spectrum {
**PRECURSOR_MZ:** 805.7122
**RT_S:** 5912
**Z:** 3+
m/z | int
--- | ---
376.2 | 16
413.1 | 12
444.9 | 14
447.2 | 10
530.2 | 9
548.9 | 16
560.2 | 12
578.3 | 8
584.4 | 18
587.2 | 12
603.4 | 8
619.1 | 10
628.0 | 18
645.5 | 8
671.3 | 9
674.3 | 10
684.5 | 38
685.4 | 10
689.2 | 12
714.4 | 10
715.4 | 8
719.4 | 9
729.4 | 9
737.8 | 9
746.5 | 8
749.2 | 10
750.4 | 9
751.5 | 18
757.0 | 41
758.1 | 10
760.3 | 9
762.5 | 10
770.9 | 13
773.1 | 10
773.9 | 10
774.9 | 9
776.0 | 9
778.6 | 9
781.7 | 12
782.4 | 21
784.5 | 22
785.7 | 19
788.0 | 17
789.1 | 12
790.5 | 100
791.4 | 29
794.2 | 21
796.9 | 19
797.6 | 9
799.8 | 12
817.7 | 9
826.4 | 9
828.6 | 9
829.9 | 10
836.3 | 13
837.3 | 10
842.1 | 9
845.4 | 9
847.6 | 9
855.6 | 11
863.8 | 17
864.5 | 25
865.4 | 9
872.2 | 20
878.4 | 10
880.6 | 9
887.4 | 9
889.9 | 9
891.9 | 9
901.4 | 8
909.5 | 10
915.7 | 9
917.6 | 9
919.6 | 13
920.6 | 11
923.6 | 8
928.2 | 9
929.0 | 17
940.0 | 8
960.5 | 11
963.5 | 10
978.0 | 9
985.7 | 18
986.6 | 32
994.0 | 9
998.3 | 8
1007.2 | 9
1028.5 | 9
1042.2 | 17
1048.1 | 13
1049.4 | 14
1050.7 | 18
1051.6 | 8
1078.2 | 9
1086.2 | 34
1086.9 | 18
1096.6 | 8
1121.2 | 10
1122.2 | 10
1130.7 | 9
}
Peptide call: FPAEDEFPDLSAHNNHM[+15.9949]AK[+229.1629]
Match confidence: probable
Other contenders: none close
Modified residues: oxidation on M17 and a TMT 6/10/11-plex tag on K19 | Molecular formula: C103[13C]4H156N27[15N]O34S | Mass error: -0.7 ppm | Share of listed intensity explained: 24% | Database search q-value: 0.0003 | Order not fixed by the main ion series: E4-D5, P8-D9, S11-A12, H13-N14, N15-M17
Interpreted peaks:
376.2,y1+
447.2,y2+
560.2,b5+
628.0,y9++
684.5,y10++
689.2,b6+
757.0,y18+++
790.5,y12++
836.3,b7+
845.4,y5+
1050.7,y16++
1086.2,y17++
1096.6,y7+

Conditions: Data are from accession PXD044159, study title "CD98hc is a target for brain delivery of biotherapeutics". Sample organism: Homo sapiens. Proteolysis was carried out with trypsin. Acquired on Orbitrap Fusion with CID. Fragment m/z values are accurate only to about 0.5.